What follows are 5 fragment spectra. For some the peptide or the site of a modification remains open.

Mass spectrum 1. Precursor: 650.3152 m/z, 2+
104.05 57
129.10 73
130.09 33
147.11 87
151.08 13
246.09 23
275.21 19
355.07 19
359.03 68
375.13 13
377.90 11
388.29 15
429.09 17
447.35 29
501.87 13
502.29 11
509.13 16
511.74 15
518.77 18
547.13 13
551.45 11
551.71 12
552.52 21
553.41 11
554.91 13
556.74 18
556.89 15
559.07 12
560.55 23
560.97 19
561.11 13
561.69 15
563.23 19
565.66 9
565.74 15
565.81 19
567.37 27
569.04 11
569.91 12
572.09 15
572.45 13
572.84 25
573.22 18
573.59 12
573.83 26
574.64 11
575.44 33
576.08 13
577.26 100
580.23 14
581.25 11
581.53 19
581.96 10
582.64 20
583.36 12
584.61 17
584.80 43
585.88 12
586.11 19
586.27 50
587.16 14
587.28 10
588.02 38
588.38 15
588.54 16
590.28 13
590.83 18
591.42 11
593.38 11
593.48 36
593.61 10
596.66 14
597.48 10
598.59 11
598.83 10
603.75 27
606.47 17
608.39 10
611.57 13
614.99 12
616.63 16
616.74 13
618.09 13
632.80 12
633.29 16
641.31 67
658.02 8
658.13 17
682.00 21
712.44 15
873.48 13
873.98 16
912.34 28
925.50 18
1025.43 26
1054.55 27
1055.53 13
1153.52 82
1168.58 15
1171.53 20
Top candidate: MNEEKEELKK with a sodium ion in place of a proton (+21.982 Da); the site is not settled
How sure: fairly confident
Peak annotations:
147.11,y1
275.21,y2
388.29,y3
925.50,y7
1054.55,y8
1168.58,y9
584.80,y9++
246.09,b2
375.13,b3
912.34,b7
1025.43,b8
1153.52,b9
577.26,b9++
129.10,y1-H2O
130.09,y1-NH3
518.77,y8-H2O++
641.31,precursor-H2O++
104.05,Imm-M

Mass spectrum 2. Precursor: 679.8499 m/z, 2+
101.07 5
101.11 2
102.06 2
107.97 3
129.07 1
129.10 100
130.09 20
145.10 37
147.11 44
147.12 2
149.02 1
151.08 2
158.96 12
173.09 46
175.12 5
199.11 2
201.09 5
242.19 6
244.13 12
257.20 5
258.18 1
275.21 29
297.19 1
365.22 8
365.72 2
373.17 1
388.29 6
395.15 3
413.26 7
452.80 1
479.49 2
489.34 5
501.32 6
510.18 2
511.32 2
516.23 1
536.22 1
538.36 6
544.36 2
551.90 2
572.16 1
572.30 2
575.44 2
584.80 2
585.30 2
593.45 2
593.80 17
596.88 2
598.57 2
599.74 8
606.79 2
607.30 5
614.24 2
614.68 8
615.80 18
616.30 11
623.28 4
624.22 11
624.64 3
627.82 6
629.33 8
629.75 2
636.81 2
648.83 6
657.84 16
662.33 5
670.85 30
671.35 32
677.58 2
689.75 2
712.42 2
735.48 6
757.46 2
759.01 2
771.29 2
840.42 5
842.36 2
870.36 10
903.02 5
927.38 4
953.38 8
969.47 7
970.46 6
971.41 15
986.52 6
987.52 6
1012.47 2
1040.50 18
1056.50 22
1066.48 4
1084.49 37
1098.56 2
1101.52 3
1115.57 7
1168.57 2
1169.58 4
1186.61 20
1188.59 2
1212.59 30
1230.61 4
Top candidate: TAAENDFVTLKK with a sodium ion in place of a proton (+21.982 Da); the site is not settled
How sure: fairly confident
Peak annotations:
147.11,y1
275.21,y2
388.29,y3
489.34,y4
735.48,y6
986.52,y8
1115.57,y9
1186.61,y10
593.80,y10++
629.33,y11++
173.09,b2
244.13,b3
373.17,b4
624.22,b6
771.29,b7
870.36,b8
971.41,b9
1084.49,b10
1212.59,b11
606.79,b11++
129.10,y1-H2O
130.09,y1-NH3
257.20,y2-H2O
258.18,y2-NH3
1169.58,y10-NH3
584.80,y10-H2O++
585.30,y10-NH3++
1066.48,b10-H2O
145.10,a2
842.36,a8
1056.50,a10
670.85,precursor-H2O++
201.09,internal AE
242.19,internal LK
101.11,Imm-K
102.06,Imm-E
671.35,precursor-H2O++ 13C
987.52,y8 13C

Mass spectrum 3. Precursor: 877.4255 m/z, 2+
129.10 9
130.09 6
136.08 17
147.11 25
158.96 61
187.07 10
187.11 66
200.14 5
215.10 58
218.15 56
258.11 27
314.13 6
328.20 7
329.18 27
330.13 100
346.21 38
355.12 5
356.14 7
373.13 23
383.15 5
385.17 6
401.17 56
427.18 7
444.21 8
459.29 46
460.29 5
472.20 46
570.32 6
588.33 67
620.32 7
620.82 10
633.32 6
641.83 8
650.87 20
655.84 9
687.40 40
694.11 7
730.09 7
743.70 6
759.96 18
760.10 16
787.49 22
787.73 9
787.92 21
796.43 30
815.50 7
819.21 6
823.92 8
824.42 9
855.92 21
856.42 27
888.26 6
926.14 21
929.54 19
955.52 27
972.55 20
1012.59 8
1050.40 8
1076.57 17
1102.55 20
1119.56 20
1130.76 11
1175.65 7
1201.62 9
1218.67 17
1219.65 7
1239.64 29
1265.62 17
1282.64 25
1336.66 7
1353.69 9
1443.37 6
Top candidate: unidentified

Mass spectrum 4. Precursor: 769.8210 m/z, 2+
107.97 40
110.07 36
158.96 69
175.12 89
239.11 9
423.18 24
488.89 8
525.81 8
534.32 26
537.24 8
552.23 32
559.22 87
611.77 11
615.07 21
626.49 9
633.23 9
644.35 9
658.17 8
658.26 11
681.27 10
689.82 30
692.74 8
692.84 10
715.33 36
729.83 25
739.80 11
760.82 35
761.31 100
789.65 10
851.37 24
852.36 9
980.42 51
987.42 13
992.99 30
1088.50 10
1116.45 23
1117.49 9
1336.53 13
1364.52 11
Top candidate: HGNLDEAVEEC[Methylthio]VR, carrying a sodium ion in place of a proton (+21.982 Da) at an undetermined site
How sure: tentative
Peak annotations:
175.12,y1
423.18,y3
552.23,y4
681.27,y5
851.37,y7
980.42,y8
559.22,b5
987.42,b9
1116.45,b10
633.23,b11++
1364.52,b12
1336.53,a12
760.82,precursor-H2O++
761.31,precursor-NH3++
110.07,Imm-H

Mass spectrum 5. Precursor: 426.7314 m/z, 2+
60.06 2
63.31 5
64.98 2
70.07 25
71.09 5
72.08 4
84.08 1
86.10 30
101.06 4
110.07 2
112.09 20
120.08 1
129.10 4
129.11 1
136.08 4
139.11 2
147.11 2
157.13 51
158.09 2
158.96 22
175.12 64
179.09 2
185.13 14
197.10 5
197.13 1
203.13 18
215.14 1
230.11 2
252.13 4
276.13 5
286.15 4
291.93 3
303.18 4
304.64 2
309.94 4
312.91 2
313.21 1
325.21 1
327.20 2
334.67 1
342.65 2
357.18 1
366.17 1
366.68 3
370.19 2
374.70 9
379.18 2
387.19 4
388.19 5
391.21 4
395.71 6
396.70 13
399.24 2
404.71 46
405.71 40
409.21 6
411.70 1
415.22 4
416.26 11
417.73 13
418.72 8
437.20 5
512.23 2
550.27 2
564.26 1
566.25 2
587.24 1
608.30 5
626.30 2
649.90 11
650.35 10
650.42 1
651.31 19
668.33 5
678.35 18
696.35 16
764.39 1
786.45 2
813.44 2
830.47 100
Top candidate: ALTELQR plus a sodium ion in place of a proton (+21.982 Da), site not determined
How sure: fairly confident
Peak annotations:
175.12,y1
303.18,y2
416.26,y3
668.33,y5
334.67,y5++
391.21,y6++
185.13,b2
437.20,b4
678.35,b6
158.09,y1-NH3
286.15,y2-NH3
399.24,y3-NH3
651.31,y5-NH3
764.39,y6-NH3
157.13,a2
650.35,a6
417.73,precursor-H2O++
86.10,Imm-L/I
112.09,Imm-R-NH3
129.11,Imm-R

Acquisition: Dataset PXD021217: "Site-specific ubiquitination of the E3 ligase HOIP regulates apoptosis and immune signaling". Organism of origin: Homo sapiens. Protease: trypsin. Data were collected with HCD fragmentation on Q Exactive.